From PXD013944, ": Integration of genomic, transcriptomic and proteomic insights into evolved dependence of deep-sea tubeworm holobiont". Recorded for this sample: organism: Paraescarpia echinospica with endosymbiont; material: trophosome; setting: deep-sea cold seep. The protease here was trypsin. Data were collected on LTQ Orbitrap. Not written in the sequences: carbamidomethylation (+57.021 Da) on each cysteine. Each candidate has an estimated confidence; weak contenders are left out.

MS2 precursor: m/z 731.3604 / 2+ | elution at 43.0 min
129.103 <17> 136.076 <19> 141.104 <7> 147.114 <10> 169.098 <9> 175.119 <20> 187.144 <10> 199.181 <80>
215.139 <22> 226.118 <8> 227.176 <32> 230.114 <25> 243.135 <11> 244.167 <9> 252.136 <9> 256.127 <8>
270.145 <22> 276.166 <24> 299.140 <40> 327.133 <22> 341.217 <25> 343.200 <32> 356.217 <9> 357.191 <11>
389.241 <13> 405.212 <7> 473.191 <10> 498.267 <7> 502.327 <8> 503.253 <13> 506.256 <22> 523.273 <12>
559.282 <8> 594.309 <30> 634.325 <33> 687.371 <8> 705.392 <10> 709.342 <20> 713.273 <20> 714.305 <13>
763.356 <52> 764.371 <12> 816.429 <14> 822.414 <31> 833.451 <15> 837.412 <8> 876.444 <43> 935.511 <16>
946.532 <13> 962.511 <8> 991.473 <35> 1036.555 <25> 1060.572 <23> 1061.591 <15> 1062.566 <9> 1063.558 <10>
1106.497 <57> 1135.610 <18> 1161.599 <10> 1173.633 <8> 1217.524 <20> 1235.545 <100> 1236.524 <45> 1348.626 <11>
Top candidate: LLEDDLEQTETR (prob. 99%)
Monoisotopic mass: 1460.6995 Da; Explained intensity: 47%; Bonds covered: 11 of 11; Stretches of unproven order: none
Ion assignments:
129.103 <17>[?] 136.076 <19>[?] 141.104 <7>[?] 147.114 <10>[?] 169.098 <9>[?] 175.119 <20>[y1] 187.144 <10>[?] 199.181 <80>[a2]
215.139 <22>[internal-LE-CO] 226.118 <8>[?] 227.176 <32>[b2] 230.114 <25>[internal-QT] 243.135 <11>[internal-LE] 244.167 <9>[?] 252.136 <9>[?] 256.127 <8>[?]
270.145 <22>[?] 276.166 <24>[y2] 299.140 <40>[?] 327.133 <22>[?] 341.217 <25>[?] 343.200 <32>[?] 356.217 <9>[b3] 357.191 <11>[?]
389.241 <13>[?] 405.212 <7>[y3] 473.191 <10>[internal-LEDD] 498.267 <7>[?] 502.327 <8>[?] 503.253 <13>[?] 506.256 <22>[y4] 523.273 <12>[?]
559.282 <8>[?] 594.309 <30>[?] 634.325 <33>[y5] 687.371 <8>[?] 705.392 <10>[?] 709.342 <20>[?] 713.273 <20>[?] 714.305 <13>[?]
763.356 <52>[y6] 764.371 <12>[?] 816.429 <14>[?] 822.414 <31>[?] 833.451 <15>[?] 837.412 <8>[?] 876.444 <43>[y7] 935.511 <16>[?]
946.532 <13>[?] 962.511 <8>[?] 991.473 <35>[y8] 1036.555 <25>[?] 1060.572 <23>[?] 1061.591 <15>[?] 1062.566 <9>[?] 1063.558 <10>[?]
1106.497 <57>[y9] 1135.610 <18>[?] 1161.599 <10>[?] 1173.633 <8>[?] 1217.524 <20>[y10-H2O] 1235.545 <100>[y10] 1236.524 <45>[?] 1348.626 <11>[y11]